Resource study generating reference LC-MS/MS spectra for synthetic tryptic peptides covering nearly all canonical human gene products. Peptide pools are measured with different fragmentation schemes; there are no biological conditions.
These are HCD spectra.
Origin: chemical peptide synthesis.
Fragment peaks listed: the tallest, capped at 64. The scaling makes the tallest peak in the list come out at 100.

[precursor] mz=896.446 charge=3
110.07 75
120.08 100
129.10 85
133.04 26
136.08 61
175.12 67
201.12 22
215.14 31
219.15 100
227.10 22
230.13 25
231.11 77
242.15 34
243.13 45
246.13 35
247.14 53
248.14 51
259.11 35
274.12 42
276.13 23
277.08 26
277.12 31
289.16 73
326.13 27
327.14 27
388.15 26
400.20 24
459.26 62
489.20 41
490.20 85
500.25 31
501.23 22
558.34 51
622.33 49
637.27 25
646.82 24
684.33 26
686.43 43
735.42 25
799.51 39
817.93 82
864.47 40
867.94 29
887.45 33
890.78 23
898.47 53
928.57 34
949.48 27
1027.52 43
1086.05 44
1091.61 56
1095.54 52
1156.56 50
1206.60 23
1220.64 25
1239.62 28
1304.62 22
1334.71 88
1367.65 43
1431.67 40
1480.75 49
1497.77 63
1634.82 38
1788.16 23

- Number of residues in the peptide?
  Residue count: 21.

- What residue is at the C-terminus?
  Arginine (R).

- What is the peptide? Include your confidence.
  QFELC[Carbamidomethyl]IYVHYNEYEIKVNGIR - 99%

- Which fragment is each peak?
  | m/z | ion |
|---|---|
| 120.08 | imm. F |
| 1334.71 | y11+ |
| 817.93 | y13++ |
| 110.07 | imm. H |
| 175.12 | y1+ |
| 1497.77 | y12+ |
| 459.26 | y4+ |
| 136.08 | imm. Y |
| 1091.61 | y9+ |
| 248.14 | a2+ |
| 558.34 | y5+ |
| 1480.75 | y12-NH3+ |
| 243.13 | internal EL |
| 686.43 | y6+ |
| 274.12 | internal LC[Carbamidomethyl] |
| 799.51 | y7+ |
| 1634.82 | y13+ |
| 246.13 | internal LC[Carbamidomethyl]-CO |
| 259.11 | b2-NH3+ |
| 928.57 | y8+ |
| 500.25 | b4-H2O+ |
| 215.14 | internal EL-CO |
| 277.12 | internal FE |
| 388.15 | b3-NH3+ |
| 133.04 | imm. C(cam) |
| 1220.64 | y10+ |
| 400.20 | internal YVH |
| 890.78 | p-NH3+++ |
| 276.13 | b2+ |
| 1206.60 | y19++ |
| 501.23 | b4-NH3+ |